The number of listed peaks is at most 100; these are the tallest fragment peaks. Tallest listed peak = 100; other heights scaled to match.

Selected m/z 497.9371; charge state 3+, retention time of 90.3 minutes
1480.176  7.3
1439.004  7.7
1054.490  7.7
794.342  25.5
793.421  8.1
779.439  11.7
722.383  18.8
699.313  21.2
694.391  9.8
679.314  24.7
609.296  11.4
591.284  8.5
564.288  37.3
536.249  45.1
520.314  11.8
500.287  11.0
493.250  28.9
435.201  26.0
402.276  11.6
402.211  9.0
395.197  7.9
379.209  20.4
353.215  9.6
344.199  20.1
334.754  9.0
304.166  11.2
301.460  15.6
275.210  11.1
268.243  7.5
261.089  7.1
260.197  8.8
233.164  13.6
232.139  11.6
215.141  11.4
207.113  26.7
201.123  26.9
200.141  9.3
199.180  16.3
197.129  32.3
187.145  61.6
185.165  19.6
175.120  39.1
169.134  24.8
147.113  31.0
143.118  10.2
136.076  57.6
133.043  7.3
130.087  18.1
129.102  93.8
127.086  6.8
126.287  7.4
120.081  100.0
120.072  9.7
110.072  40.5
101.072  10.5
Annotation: 120.081 (F immonium), 175.120 (y(1)), 232.139 (y(2)), 344.199 (internal-PVF), 379.209 (y(3)), 493.250 (y(4)), 564.288 (y(5)), 679.314 (y(6)), 794.342 (y(7)), 1054.490 (y(9))
Sequence: IKPVFIDDANFGR
Conf.: secure, 99%
Elemental formula: C69H106N18O19; Measured neutral mass: 1490.789 Da; Residues whose order the peaks leave open: I1-V4, F5-I6

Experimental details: Material from Sus scrofa domesticus was analysed. Enzymatic digestion was performed using trypsin. MS/MS on Q Exactive HF, fragmentation by HCD.